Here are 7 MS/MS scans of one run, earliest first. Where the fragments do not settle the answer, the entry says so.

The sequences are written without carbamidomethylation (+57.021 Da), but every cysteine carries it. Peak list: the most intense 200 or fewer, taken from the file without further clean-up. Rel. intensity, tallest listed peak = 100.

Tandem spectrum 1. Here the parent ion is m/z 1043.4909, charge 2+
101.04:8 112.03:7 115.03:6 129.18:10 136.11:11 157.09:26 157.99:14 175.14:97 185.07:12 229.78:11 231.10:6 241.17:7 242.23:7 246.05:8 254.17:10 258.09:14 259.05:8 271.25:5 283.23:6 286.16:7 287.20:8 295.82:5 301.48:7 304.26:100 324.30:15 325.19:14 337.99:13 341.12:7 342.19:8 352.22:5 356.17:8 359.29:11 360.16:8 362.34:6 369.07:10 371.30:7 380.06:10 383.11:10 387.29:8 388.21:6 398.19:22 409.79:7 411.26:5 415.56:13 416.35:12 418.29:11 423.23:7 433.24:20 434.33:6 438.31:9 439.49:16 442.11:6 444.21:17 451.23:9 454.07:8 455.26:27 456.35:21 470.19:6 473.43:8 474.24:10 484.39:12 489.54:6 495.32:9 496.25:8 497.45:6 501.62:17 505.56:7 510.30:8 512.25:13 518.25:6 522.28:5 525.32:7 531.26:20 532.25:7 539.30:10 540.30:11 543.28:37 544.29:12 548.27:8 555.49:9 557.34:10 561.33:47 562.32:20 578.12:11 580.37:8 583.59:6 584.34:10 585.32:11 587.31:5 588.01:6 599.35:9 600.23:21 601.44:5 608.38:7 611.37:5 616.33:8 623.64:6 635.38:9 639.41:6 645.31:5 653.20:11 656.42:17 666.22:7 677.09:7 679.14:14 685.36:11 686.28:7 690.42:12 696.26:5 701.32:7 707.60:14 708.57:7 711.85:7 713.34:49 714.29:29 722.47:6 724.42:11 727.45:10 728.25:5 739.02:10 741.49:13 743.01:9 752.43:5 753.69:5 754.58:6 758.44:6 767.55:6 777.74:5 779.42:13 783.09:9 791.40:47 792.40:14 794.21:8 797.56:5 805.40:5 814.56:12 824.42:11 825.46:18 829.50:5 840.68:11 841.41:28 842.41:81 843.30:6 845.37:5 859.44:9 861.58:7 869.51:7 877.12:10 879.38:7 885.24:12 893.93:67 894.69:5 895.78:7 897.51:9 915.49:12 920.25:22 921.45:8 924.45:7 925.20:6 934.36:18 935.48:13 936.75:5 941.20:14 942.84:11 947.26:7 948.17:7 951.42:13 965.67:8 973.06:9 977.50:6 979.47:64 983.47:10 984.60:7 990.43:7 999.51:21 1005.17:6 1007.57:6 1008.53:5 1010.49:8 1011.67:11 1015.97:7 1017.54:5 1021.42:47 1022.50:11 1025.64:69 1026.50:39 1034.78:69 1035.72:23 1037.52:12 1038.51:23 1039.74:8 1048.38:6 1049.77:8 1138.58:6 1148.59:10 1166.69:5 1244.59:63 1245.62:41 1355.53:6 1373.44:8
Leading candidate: ALN(+0.98)REEQPVQETEQEER
Est. probability: 55%
Could also be: ALNREEQ(+0.98)PVQETEQEER (prob. 40%)
Same sequence; the site is what is uncertain.
Measured neutral mass: 2084.967 Da
Interpreted peaks (best match): 157.09 -> y1-18 or a2 | 175.14 -> y1 | 185.07 -> b2 | 283.23 -> b3-17 | 286.16 -> y2-18 | 287.20 -> y2-17 | 304.26 -> y2 | 433.24 -> y3 | 434.33 -> y3 iso1 | 438.31 -> b4-18 | 543.28 -> y4-18 | 557.34 -> a5 | 561.33 -> y4 | 562.32 -> y4 iso1 | 585.32 -> b5 | 690.42 -> y5 | 696.26 -> b6-18 | 791.40 -> y6 | 792.40 -> y6 iso1 | 824.42 -> b7-18 | 825.46 -> b7-17 | 842.41 -> b7 | 843.30 -> b7 iso1 | 893.93 -> y14^2 | 951.42 -> y15^2 | 1034.78 -> precursor-18^2 | 1038.51 -> b9 | 1048.38 -> y8 | 1138.58 -> a10 | 1148.59 -> b10-18 | 1166.69 -> b10 | 1244.59 -> y10 | 1245.62 -> y10 iso1

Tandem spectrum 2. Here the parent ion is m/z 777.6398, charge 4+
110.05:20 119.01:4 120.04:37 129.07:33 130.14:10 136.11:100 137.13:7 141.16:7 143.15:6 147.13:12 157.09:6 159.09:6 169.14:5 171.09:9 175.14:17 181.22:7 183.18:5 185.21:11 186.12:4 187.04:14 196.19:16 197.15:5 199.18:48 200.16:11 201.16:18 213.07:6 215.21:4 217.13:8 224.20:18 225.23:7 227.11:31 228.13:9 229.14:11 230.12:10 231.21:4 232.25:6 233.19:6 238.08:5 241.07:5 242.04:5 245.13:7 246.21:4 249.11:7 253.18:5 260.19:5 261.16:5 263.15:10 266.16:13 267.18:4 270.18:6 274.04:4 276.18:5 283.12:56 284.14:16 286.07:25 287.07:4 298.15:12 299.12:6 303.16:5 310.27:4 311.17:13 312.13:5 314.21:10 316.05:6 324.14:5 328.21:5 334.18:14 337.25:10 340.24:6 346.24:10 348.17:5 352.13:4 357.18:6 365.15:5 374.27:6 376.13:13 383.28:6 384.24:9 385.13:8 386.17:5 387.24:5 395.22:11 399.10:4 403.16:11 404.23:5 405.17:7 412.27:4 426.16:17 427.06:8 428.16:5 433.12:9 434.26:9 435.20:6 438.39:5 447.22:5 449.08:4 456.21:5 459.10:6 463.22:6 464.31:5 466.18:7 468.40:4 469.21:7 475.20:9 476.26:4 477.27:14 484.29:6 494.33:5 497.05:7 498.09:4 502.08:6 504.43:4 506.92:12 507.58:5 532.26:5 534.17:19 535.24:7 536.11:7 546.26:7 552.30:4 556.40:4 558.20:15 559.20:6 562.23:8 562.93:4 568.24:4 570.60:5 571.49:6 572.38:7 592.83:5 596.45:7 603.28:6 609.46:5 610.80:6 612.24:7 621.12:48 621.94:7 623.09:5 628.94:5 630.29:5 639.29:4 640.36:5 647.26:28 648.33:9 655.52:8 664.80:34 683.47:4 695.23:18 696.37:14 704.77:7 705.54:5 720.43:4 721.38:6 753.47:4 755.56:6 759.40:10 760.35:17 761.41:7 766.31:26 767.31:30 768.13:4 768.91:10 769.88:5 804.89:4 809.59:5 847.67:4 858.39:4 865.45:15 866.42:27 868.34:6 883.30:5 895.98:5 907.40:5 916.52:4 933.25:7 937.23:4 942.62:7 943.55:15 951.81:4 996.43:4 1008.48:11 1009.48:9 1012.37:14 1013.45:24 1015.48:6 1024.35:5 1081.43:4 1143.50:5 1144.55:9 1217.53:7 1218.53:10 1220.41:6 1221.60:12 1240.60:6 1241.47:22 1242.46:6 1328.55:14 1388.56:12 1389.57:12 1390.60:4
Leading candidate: YFDAVVAADHVQHHKPAPDTFLLCAQR with an M+1 precursor
Est. probability: 99%
Formula: C140H208N40O39S
Calculated monoisotopic mass: 3105.5243 Da
Matched intensity: 25%
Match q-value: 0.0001
Measured neutral mass: 3106.530 Da (M+1 peak)
Stretches of unproven order: Y1-F2, A8-H14, P16-P18, C24-A25
Interpreted peaks: 110.05 -> imm H | 120.04 -> imm F | 136.11 -> imm Y | 175.14 -> y1 | 283.12 -> a2 | 286.07 -> y2-17 | 303.16 -> y2 | 311.17 -> b2 | 426.16 -> b3 | 497.05 -> b4 | 534.17 -> y4 | 535.24 -> y4 iso1 | 562.23 -> y9^2 | 647.26 -> y5 | 648.33 -> y5 iso1 | 695.23 -> b6 | 759.40 -> y13^2 | 760.35 -> y6 | 761.41 -> y6 iso1 | 766.31 -> b7 | 907.40 -> y7 | 1008.48 -> y8 | 1221.60 -> b22-18^2 | 1388.56 -> y12

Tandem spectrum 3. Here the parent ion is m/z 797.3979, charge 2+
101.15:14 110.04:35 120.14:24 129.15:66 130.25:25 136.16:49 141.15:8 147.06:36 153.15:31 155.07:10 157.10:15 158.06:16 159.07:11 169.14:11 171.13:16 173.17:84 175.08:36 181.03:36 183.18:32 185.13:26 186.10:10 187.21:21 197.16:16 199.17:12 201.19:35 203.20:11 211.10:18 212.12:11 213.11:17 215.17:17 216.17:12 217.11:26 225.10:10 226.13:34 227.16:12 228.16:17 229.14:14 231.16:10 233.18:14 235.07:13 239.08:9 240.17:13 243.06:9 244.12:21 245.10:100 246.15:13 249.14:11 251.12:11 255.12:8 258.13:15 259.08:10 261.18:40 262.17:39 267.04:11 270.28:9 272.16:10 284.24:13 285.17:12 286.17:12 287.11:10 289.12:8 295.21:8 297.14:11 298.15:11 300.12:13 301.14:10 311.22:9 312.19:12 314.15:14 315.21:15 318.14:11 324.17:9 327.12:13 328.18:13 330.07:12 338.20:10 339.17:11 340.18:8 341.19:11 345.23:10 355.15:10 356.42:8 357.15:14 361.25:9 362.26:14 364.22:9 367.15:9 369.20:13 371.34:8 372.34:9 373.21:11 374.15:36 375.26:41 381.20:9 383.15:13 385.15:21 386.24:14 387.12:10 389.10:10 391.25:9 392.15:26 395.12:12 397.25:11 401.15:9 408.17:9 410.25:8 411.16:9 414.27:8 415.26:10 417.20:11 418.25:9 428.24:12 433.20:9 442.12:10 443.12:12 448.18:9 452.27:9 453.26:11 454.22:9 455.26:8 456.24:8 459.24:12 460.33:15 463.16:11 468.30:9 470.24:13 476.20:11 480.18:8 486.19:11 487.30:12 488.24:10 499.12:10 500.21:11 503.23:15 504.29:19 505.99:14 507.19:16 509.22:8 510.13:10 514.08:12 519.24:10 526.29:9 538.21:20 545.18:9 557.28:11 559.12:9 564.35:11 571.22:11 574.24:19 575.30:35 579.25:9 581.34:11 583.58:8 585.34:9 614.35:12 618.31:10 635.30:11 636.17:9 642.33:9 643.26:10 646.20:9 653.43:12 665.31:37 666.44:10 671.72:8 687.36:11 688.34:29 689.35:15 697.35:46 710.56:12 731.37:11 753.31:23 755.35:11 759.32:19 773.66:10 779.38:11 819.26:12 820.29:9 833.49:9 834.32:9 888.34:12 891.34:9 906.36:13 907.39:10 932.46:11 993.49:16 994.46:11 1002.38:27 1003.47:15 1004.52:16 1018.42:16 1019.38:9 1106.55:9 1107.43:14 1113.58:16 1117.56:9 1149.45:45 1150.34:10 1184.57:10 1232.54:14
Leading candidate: TVPM(+15.99)FNEALAELN(+0.98)K
Est. probability: 98%
Formula: C70H112N16O24S
Calculated monoisotopic mass: 1592.7756 Da
Matched intensity: 20%
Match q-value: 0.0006
Measured neutral mass: 1592.781 Da
Stretches of unproven order: T1-V2, F5-E7, L12-N13
Interpreted peaks: 120.14 -> imm F | 129.15 -> y1-18 | 147.06 -> y1 | 173.17 -> a2 | 183.18 -> b2-18 | 201.19 -> b2 | 298.15 -> b3 | 375.26 -> y3 | 417.20 -> a4 | 504.29 -> y4 | 574.24 -> b5-18 | 575.30 -> y5 | 688.34 -> y6 or b6-18 | 697.35 -> y12^2 | 759.32 -> y7 | 888.34 -> y8 or b8-18 | 906.36 -> b8 | 1002.38 -> y9 or b9-17 | 1149.45 -> y10 | 1150.34 -> y10 iso1

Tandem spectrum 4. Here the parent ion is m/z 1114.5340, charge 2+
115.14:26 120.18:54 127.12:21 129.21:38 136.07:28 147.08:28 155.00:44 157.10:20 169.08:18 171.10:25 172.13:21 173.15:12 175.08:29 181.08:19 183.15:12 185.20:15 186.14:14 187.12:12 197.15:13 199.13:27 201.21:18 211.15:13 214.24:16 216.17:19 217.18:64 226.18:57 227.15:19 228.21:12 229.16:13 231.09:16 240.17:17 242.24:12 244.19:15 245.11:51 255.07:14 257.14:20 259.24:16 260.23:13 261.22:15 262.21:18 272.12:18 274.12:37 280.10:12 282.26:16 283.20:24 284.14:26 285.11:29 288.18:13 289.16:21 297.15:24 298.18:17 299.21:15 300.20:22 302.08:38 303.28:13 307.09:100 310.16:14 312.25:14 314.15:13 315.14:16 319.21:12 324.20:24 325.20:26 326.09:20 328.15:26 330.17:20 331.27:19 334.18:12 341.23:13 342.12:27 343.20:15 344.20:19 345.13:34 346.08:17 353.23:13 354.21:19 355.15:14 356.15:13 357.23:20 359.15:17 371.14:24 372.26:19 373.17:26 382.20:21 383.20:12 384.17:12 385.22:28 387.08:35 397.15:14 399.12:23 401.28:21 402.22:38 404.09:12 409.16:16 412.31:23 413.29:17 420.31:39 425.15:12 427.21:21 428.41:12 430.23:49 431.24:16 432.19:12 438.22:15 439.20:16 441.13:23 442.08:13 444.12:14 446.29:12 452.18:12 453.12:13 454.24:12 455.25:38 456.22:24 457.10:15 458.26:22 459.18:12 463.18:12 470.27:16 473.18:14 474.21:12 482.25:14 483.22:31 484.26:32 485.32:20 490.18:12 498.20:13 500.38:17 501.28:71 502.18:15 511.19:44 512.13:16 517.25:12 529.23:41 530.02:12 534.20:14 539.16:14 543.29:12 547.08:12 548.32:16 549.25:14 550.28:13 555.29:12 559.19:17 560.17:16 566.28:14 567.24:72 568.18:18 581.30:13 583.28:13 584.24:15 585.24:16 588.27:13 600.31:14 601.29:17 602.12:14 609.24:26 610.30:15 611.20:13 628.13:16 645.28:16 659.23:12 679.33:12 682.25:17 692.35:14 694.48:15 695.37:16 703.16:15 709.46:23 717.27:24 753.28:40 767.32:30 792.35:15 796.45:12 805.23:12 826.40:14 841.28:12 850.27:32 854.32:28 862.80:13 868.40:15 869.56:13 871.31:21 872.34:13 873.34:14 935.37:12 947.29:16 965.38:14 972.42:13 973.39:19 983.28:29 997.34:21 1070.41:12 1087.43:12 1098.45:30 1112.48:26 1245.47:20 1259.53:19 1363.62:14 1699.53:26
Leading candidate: VGAGPFPTELFDE(+14.02)TGEFLCK
Est. probability: 55%
Could also be: VGAGPFPTE(+14.02)LFDETGEFLCK (prob. 20%); VGAGPFPTELFD(+14.02)ETGEFLCK (prob. 10%)
Same sequence; the site is what is uncertain.
Measured neutral mass: 2227.053 Da
Interpreted peaks (best match): 120.18 -> imm F | 147.08 -> y1 | 157.10 -> b2 | 257.14 -> a4 | 285.11 -> b4 | 307.09 -> y2 | 354.21 -> a5 | 382.20 -> b5 | 402.22 -> y3-18 | 420.31 -> y3 | 501.28 -> a6 | 511.19 -> b6-18 | 512.13 -> b6-18 iso1 | 529.23 -> b6 | 567.24 -> y4 | 568.18 -> y4 iso1 | 753.28 -> y6 | 850.27 -> y14^2 | 854.32 -> y7 | 997.34 -> y8 | 1112.48 -> y9 | 1259.53 -> y10

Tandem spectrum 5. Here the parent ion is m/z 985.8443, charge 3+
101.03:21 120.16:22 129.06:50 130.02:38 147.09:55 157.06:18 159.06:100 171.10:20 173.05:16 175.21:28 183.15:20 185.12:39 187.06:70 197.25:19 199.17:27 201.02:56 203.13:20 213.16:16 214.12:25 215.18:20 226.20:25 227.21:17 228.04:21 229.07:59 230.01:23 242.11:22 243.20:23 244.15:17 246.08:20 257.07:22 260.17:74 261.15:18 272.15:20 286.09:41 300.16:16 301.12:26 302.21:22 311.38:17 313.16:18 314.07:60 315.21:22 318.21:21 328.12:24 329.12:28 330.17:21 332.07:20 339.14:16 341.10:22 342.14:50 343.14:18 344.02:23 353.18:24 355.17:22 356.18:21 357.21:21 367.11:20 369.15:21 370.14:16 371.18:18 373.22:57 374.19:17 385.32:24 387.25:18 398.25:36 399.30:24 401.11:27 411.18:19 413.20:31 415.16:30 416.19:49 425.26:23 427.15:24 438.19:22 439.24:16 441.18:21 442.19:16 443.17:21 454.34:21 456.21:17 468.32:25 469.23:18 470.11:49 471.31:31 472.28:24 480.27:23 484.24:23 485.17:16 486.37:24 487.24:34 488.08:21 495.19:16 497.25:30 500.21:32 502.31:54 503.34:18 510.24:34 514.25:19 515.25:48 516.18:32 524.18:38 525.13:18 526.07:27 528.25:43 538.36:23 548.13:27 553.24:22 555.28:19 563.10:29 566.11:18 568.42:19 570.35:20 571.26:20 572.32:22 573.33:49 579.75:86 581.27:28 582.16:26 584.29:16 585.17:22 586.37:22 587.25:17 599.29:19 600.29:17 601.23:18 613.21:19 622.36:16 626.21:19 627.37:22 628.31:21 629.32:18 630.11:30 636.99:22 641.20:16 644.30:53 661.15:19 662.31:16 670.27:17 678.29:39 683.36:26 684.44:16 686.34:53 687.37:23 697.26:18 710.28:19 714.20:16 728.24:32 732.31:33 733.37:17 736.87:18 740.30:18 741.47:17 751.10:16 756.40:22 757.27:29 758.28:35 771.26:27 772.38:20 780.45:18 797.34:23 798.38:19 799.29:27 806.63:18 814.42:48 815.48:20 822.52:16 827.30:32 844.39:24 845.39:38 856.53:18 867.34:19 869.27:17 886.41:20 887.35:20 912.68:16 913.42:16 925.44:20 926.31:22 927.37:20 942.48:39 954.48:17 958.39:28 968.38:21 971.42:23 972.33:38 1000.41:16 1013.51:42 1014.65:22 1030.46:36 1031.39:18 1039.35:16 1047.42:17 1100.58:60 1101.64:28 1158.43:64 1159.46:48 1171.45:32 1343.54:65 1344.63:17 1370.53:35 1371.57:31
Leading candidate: SVNDVKE(+14.02)DEQILDIGDASAQQLAEILK
Est. probability: 40%
Could also be: SVNDVKEDE(+14.02)QILDIGDASAQQLAEILK (prob. 40%); SVNDVKED(+14.02)EQILDIGDASAQQLAEILK (prob. 5%); SVNDVK(+14.02)EDEQILDIGDASAQQLAEILK (prob. 5%)
Same sequence; the site is what is uncertain.
Measured neutral mass: 2954.511 Da
Interpreted peaks (best match): 129.06 -> y1-18 | 147.09 -> y1 | 159.06 -> a2 | 187.06 -> b2 | 242.11 -> y2-18 | 260.17 -> y2 | 301.12 -> b3 | 373.22 -> y3 | 374.19 -> y3 iso1 | 416.19 -> b4 | 484.24 -> y4-18 | 502.31 -> y4 | 503.34 -> y4 iso1 | 515.25 -> b5 | 555.28 -> y5-18 | 573.33 -> y5 | 579.75 -> b10^2 | 686.34 -> y6 | 687.37 -> y6 iso1 | 814.42 -> y7 | 815.48 -> y7 iso1 | 925.44 -> y8-17 | 942.48 -> y8 | 972.33 -> b18^2 | 1013.51 -> y9 | 1014.65 -> y9 iso1 | 1030.46 -> b9 | 1031.39 -> b9 iso1 | 1100.58 -> y10 | 1101.64 -> y10 iso1 | 1158.43 -> b10 | 1159.46 -> b10 iso1 | 1343.54 -> y13 | 1344.63 -> y13 iso1

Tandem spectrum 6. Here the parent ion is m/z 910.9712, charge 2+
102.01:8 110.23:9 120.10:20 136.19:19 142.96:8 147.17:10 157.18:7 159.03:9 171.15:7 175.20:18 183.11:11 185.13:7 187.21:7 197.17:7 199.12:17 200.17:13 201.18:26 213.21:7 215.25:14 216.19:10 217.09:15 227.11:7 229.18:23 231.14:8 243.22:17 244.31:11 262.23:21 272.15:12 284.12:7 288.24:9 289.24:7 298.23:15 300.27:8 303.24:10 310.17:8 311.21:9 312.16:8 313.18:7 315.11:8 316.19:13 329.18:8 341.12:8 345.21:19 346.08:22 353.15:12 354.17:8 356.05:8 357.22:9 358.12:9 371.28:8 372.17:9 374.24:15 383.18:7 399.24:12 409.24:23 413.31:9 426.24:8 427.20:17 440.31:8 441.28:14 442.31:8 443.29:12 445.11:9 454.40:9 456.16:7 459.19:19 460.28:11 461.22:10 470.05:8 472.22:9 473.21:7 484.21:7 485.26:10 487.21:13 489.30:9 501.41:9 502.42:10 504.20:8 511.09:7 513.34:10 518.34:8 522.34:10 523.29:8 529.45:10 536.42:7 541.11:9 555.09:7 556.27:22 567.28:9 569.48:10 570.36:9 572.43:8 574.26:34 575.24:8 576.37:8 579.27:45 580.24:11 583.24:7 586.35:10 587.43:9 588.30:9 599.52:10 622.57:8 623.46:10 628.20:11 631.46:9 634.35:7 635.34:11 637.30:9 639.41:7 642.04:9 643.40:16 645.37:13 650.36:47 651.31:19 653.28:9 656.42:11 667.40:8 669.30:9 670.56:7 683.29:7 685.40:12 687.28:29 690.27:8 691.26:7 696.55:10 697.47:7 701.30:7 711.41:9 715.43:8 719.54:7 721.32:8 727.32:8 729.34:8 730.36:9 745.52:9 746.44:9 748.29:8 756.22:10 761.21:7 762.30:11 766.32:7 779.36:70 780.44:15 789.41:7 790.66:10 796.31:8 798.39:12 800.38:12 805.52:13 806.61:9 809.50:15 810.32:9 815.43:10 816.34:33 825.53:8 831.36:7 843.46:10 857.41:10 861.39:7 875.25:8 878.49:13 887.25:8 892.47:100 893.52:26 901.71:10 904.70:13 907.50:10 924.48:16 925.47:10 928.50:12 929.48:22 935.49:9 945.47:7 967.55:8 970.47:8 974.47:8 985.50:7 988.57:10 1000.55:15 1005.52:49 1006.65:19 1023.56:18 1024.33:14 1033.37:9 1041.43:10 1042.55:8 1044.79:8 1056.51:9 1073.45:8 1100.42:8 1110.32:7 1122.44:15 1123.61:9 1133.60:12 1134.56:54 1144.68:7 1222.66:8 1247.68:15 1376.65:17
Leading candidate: DLSEELQ(+0.98)ILEAGLFSR
Est. probability: 98%
Formula: C80H129N19O29
Calculated monoisotopic mass: 1819.9204 Da
Matched intensity: 35%
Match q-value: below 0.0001
Measured neutral mass: 1819.928 Da
Stretches of unproven order: D1-L2
Interpreted peaks: 120.10 -> imm F | 157.18 -> y1-18 | 175.20 -> y1 | 201.18 -> a2 | 229.18 -> b2 | 262.23 -> y2 | 288.24 -> a3 | 316.19 -> b3 | 409.24 -> y3 | 427.20 -> b4-18 | 445.11 -> b4 | 522.34 -> y4 | 556.27 -> b5-18 | 574.26 -> b5 | 575.24 -> b5 iso1 | 579.27 -> y5 | 580.24 -> y5 iso1 | 650.36 -> y6 | 651.31 -> y6 iso1 | 669.30 -> b6-18 | 687.28 -> b6 | 779.36 -> y7 | 780.44 -> y7 iso1 | 798.39 -> b7-18 | 816.34 -> b7 | 892.47 -> y8 | 893.52 -> y8 iso1 | 929.48 -> b8 | 988.57 -> y9-17 | 1005.52 -> y9 | 1006.65 -> y9 iso1 | 1042.55 -> b9 | 1134.56 -> y10 | 1247.68 -> y11 | 1376.65 -> y12

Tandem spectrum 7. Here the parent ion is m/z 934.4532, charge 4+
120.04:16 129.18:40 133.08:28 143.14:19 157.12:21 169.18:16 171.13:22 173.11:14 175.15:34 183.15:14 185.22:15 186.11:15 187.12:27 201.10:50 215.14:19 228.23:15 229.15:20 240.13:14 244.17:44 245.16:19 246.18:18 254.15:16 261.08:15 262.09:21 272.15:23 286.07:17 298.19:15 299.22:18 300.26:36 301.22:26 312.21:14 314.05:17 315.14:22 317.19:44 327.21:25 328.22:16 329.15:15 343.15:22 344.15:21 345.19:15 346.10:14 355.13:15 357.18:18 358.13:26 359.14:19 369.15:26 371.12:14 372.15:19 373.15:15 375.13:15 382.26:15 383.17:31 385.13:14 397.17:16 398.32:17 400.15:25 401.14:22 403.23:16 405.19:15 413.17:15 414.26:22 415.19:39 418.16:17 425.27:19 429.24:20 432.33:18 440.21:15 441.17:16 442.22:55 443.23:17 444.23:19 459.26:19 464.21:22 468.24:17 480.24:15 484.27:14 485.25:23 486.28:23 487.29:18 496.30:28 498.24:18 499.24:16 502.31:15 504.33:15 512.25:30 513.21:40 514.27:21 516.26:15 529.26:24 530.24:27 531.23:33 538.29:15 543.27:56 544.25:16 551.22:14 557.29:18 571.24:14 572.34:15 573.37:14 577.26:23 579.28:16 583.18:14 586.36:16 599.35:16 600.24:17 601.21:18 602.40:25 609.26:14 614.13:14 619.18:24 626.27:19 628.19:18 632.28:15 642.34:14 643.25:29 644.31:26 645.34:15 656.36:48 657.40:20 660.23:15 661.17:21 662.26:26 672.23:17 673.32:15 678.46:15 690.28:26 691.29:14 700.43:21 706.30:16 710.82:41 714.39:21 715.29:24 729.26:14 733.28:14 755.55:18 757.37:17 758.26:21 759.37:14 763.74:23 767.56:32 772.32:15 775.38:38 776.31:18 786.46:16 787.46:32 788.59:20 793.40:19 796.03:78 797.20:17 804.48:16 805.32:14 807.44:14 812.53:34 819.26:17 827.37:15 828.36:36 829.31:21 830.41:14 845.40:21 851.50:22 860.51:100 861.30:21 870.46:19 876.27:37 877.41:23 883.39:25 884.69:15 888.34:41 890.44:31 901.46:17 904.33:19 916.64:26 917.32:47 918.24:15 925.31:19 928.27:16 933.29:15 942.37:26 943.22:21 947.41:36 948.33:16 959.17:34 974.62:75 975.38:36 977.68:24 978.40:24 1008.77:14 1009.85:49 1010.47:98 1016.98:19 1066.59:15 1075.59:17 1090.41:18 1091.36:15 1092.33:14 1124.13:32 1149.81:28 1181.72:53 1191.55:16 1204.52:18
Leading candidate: GVCTLEDLADQGIDDLADIEGLTDEKAGELIM(+15.99)AAR with an M+1 precursor
Est. probability: 99%
Formula: C155H257N41O61S2
Calculated monoisotopic mass: 3732.7710 Da
Matched intensity: 22%
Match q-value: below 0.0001
Measured neutral mass: 3733.784 Da (M+1 peak)
Stretches of unproven order: G1-T4, A9-I13, I19-E20, L22-D24, M32-A34
Interpreted peaks: 129.18 -> a2 | 157.12 -> b2 or y1-18 | 175.15 -> y1 | 317.19 -> y3 or b3 | 418.16 -> b4 | 464.21 -> y4 | 513.21 -> b5-18 | 531.23 -> b5 | 577.26 -> y5 | 660.23 -> b6 | 690.28 -> y6 | 691.29 -> y6 iso1 | 767.56 -> y14^2 | 775.38 -> b7 | 776.31 -> b7 iso1 | 796.03 -> y15^2 | 819.26 -> y7 | 876.27 -> y8 | 877.41 -> y8 iso1 | 888.34 -> b8 | 917.32 -> y17^2 | 947.41 -> y9 | 948.33 -> y9 iso1 | 974.62 -> y18^2 | 1010.47 -> y19^2 | 1066.59 -> y20^2 | 1075.59 -> y10 | 1124.13 -> y21^2 | 1181.72 -> y22^2 | 1204.52 -> y11

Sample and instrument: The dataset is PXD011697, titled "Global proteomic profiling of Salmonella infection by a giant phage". The sample was prepared from Salmonella phage SPN3US. Sample details: material: cells; medium: M9CA medium with glucose. Protease for the digest: trypsin. Acquisition instrument: Orbitrap Fusion Lumos. MS2 resolution: low (0.5 m/z tolerance).